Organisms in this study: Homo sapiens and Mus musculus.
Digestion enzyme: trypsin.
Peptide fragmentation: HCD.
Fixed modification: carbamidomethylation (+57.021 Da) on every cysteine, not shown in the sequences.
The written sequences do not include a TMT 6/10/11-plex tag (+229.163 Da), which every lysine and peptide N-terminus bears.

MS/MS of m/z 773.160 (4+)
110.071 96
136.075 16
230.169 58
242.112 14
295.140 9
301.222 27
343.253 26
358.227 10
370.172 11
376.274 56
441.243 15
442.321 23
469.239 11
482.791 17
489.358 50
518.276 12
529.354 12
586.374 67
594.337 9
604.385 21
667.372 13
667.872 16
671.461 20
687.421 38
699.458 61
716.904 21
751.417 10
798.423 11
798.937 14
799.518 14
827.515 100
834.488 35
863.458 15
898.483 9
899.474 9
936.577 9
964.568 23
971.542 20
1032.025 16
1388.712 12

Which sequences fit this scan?
LVSGIQHPGSAGVYETTQHFM[Oxidation]DIK (confidence 99%)

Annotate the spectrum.
110.07	imm(H)
136.08	imm(Y)
230.17	whole tag
242.11	int(PGS)
343.25	b1
370.17	int(PGSAG)
376.27	y1
442.32	b2
469.24	int(PGSAGV)
482.79	b7++
489.36	y2
518.28	y6++
529.35	b3
586.37	b4
594.34	b10-H2O++
604.39	y3
667.37	b12++
667.87	b12++ isotope
671.46	a5
687.42	y4-CH4SO
699.46	b5
716.90	b13++
751.42	y4
799.52	a6
827.52	b6
834.49	y5-CH4SO
898.48	y5
936.58	a7
964.57	b7
971.54	y6-CH4SO

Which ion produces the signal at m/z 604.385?
Assignment for m/z 604.385: y3, i.e. the last 3 residues (DIK), charge 1+.

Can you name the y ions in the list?
y1, y2, y3, y4, y5 and y6.

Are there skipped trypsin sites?
The peptide contains none.